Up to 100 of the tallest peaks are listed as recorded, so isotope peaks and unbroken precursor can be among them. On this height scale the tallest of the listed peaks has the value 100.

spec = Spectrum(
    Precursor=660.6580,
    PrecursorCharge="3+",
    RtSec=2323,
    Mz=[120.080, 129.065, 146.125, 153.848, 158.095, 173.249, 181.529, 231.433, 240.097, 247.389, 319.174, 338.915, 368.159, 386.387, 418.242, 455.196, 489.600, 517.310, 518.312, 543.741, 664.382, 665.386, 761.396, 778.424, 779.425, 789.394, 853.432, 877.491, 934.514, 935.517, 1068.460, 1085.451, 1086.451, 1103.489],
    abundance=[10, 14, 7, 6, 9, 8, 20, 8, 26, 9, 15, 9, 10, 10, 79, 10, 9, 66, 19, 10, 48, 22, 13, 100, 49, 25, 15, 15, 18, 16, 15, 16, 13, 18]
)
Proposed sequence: EQQSKMENAGVNFVVSGR
Probability correct: 0.90
Mods: none; Cleavages seen: 7 of 17; Source protein: Trinucleotide repeat-containing gene 6B protein (TNRC6B, Q9UPQ9); Residues the ladder does not order: E1-A9, S16-R18
Fragment matches: 319.174: y3; 418.242: y4; 517.310: y5; 664.382: y6; 778.424: y7; 877.491: y8; 934.514: y9; 1103.489: b10; 158.095: y1-NH3; 761.396: y7-NH3; 789.394: y15-NH3 2+; 240.097: b2-H2O; 368.159: b3-H2O; 129.065: internal-AG; 120.080: Imm-F; 518.312: y5 isotope; 665.386: y6 isotope; 779.425: y7 isotope; 935.517: y9 isotope

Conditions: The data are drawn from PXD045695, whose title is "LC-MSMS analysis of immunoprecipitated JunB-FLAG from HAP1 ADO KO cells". The sample under study is from Homo sapiens. The sample: strain: HAP1; material: cells; genotype: ADO knockout, transfected with JUNB-FLAG plasmid; health: chronic myelogenous leukemia derived cell line; treatment: non-targeting control siRNA; dose: 25 nM siRNA; medium: IMDM; extract: JUNB-FLAG immunoprecipitation (Flag-Trap), Arg-C digest. Recorded with HCD fragmentation (instrument: Orbitrap Eclipse).